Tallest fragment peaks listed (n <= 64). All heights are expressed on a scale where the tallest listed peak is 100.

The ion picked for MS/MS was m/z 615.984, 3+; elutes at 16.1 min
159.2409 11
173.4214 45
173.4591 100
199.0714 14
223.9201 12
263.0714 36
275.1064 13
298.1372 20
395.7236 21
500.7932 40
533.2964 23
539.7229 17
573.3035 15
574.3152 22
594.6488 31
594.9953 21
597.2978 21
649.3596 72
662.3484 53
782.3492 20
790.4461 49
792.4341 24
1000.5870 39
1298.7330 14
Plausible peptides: {"M[Oxidation]DSAKPAEPLKETERK": "probable, 90%"}
Modifications: oxidation on M1 | Molecular formula: C77H132N22O28S | Theoretical neutral mass: 1844.9302 Da | Matched intensity: 58% | Backbone bonds with an ion: 6 of 15 | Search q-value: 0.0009 | Protein: Cell division protein FtsZ (ftsZ, D5RBA6) | Observed mass: 1844.930 Da | Stretches of unproven order: M1-D2, S3-K5, P6-E8, P9-L10, T13-K16
What each peak is:
- b2-CH4SO, 199.07
- b2, 263.07
- int(PAE), 298.14
- y6++, 395.72
- y8++, 500.79
- y4, 533.30
- precursor-CH4SO+++, 594.65
- y11++, 649.36
- y5, 662.35
- y6, 790.45
- y14++, 792.43
- y8, 1000.59

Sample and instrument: Source species: Fusobacterium nucleatum subsp. nucleatum ATCC 23726. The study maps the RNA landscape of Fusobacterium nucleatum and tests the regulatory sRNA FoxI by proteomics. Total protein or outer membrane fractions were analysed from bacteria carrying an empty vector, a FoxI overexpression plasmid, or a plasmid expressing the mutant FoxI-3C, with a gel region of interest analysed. Sample details: strain: ATCC 23726. For digestion, trypsin was used. Spectra were recorded on Orbitrap Fusion using HCD fragmentation.